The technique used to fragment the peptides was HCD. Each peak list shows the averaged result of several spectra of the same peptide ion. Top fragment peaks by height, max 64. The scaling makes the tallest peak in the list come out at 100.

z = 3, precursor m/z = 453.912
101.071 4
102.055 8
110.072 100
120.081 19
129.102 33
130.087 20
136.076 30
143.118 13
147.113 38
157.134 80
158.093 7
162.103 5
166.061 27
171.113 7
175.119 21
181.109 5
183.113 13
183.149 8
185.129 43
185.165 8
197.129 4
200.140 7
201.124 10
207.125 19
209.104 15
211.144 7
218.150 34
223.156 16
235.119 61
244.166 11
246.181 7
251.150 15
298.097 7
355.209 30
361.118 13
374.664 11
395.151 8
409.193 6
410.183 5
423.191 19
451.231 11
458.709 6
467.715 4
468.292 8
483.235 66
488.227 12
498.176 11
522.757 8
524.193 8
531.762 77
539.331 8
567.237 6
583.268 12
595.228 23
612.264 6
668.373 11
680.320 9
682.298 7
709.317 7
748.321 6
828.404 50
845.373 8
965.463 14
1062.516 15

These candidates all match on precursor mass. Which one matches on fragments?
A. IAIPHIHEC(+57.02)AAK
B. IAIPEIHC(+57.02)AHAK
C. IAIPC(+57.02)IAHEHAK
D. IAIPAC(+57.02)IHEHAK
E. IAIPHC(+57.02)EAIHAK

Result: E, IAIPHC(+57.02)EAIHAK. b and y ion matches: 8 for A, 8 for B, 9 for C, 8 for D and 12 for E.

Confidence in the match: 99%
Fragment assignments: imm(E) 102.06; imm(H) 110.07; y1-H2O 129.10; y1-NH3 130.09; y1 147.11; a2 157.13; int HA-CO 181.11; int IP-CO 183.15; b2 185.13; y2-H2O 200.14; y2-NH3 201.12; int PH-CO 207.13; int HA 209.10; int IP 211.14; y2 218.15; int IH-CO 223.16; int PH 235.12; int IH 251.15; int HC(+57.02) 298.10; y3 355.21; int C(+57.02)EA 361.12; int PHC(+57.02) 395.15; int EAIH 451.23; y4 468.29; y8(2+) 483.24; int HC(+57.02)EA 498.18; y9-H2O(2+) 522.76; int PHC(+57.02)E 524.19; y9(2+) 531.76; y5 539.33; int PHC(+57.02)EA 595.23; y6 668.37; y7 828.40; y8 965.46; y9 1062.52